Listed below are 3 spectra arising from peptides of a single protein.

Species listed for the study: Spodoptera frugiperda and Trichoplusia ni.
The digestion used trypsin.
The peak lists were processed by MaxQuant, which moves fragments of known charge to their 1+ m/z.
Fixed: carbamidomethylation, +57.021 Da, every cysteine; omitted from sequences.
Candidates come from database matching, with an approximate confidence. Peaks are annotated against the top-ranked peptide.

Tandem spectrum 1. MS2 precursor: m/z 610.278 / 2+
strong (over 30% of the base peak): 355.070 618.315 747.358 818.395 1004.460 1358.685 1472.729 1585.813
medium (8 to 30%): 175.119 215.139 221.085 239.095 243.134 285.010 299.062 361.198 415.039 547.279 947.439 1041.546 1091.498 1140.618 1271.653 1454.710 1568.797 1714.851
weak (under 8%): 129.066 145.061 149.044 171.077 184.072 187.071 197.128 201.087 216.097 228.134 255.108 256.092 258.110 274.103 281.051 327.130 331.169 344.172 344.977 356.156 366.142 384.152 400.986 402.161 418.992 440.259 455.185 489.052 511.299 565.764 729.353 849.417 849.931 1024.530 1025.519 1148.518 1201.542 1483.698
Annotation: 175.119 is y1, 361.198 is y2, 547.279 is y3, 618.315 is y4, 747.358 is y5, 818.395 is y6, 947.439 is y7, 1004.460 is y8, 1091.498 is y9, 1148.518 is y10, 129.066 is b2, 216.097 is b3, 402.161 is b5, 344.172 is y2-NH3, 729.353 is y5-H2O, 255.108 is b4-H2O, 384.152 is b5-H2O, 455.185 is b6-H2O, 256.092 is internal SGE-H2O, 258.110 is internal GEA, 274.103 is internal SGE
Proposed peptides: {"AGSGEAEAWWR": "99%"}

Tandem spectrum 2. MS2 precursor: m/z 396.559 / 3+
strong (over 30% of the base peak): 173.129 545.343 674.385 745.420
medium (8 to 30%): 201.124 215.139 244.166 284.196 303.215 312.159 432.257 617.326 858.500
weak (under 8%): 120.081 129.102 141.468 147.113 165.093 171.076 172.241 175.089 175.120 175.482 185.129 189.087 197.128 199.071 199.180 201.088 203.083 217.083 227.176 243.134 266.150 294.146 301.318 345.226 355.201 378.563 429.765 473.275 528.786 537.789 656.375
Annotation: 147.113 is y1, 303.215 is y2, 432.257 is y3, 545.343 is y4, 674.385 is y5, 745.420 is y6, 858.500 is y7, 473.275 is y8^2, 537.789 is y9^2, 243.134 is b2, 129.102 is y1-H2O, 656.375 is y5-H2O, 528.786 is y9-H2O^2, 312.159 is b3-H2O, 215.139 is a2, 173.129 is internal SL-CO, 185.129 is internal LA, 189.087 is internal ES-CO, 199.071 is internal ES-H2O, 201.088 is internal AE, 201.124 is internal SL, 217.083 is internal ES
Proposed peptides: {"LESLAELERK": "99%"}

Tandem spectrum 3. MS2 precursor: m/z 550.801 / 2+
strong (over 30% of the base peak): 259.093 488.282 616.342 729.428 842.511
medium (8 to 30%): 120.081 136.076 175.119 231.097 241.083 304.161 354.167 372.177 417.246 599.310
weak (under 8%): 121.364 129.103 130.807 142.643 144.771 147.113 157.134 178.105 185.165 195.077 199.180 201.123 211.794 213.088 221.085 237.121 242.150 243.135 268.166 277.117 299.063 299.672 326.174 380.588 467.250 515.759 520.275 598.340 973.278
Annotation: 175.119 is y1, 304.161 is y2, 417.246 is y3, 488.282 is y4, 616.342 is y5, 729.428 is y6, 842.511 is y7, 259.093 is b2, 372.177 is b3, 599.310 is y5-NH3, 299.672 is y5-H2O^2, 241.083 is b2-H2O, 354.167 is b3-H2O, 467.250 is b4-H2O, 231.097 is a2, 242.150 is internal LQ, 243.135 is internal EL
Proposed peptides: {"EELLQAIER": "99%"}

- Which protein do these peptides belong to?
  Protein strawberry notch isoform X1 (LOC113494396, A0A7E5VJK9, Trichoplusia ni).

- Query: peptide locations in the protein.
  EELLQAIER (834-842), LESLAELERK (1232-1241), AGSGEAEAWWR (1245-1255).

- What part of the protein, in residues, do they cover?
  Coverage = 30/1364 residues = 2%.